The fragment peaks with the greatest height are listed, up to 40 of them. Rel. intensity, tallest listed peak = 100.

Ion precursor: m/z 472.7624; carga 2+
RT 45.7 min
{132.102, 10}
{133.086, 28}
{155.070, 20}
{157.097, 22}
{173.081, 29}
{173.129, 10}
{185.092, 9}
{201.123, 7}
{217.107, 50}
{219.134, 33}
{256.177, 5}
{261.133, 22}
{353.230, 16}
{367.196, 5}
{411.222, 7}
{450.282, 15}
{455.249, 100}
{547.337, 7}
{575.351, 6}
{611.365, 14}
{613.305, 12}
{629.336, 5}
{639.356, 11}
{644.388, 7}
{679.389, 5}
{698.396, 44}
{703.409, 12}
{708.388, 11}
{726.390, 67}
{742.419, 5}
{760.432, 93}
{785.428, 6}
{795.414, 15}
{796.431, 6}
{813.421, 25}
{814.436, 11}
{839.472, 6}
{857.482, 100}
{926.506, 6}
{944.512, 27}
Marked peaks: y8 at 857.482, y7 at 760.432, b7 at 726.390, a7 at 698.396, y2 at 219.134, parent at 944.512, b8 at 813.421, a2 at 157.097, b8-H2O at 795.414, b6 at 613.305, y6 at 703.409, int. PGQRSI at 639.356, y1 at 132.102, b2 at 185.092, y2-H2O at 201.123, y8-H2O at 839.472, y5 at 575.351, a8 at 785.428, y7-H2O at 742.419
Call: SPGQRSISL
Confidence: near certain, 99%
Elemental formula: C39H69N13O14
Calculated mass: 943.5087 Da
Explained intensity: 57%
Backbone bonds with an ion: 7 of 8
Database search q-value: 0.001

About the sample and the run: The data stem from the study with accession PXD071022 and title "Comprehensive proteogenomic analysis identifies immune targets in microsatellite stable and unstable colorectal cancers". Sample origin: Homo sapiens. Which protease was used? None; the peptides were measured undigested. The measurements were made on Orbitrap Ascend.